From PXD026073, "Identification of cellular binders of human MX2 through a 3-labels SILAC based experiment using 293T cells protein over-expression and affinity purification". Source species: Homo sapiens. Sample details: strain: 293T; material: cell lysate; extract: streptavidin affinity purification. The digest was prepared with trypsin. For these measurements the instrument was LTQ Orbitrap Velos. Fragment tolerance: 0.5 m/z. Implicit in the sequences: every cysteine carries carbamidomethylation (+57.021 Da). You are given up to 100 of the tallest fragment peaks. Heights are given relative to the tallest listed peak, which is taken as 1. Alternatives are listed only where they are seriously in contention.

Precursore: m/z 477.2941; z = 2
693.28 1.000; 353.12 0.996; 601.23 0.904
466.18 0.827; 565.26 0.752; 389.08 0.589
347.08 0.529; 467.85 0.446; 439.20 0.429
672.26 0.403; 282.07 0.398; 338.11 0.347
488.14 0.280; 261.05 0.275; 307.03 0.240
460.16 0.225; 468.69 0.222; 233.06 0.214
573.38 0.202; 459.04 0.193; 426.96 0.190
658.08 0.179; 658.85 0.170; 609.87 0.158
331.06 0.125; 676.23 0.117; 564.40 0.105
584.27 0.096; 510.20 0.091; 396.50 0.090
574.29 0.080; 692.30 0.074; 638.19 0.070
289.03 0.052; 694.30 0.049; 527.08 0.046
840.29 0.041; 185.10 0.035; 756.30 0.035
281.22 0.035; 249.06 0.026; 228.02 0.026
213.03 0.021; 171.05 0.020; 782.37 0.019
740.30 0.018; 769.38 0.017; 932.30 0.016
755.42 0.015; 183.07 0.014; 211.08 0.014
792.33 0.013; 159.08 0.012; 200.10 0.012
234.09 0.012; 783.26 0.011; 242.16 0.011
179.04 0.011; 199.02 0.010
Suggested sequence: LFQVLAPR[+10.0083] [confident, 99%]
Mods: a heavy SILAC label on R8; Formula: C39[13C]6H74N8[15N]4O10; Precursor mass error: +0.3 ppm; Bond coverage: 7 of 7; Protein's organism: Homo sapiens; Order not fixed by the main ion series: none
Fragment assignments: {"y1": 185.10, "a2": 233.06, "b2": 261.05, "y2": 282.07, "y6++": 347.08, "y3": 353.12, "b3": 389.08, "a4": 460.16, "y4": 466.18, "parent-H2O++": 467.85, "b4": 488.14, "y5": 565.26, "b5-NH3": 584.27, "b5": 601.23, "b6": 672.26, "y6-NH3": 676.23, "y6": 693.28, "y6 13C": 694.30, "b7": 769.38, "y7": 840.29}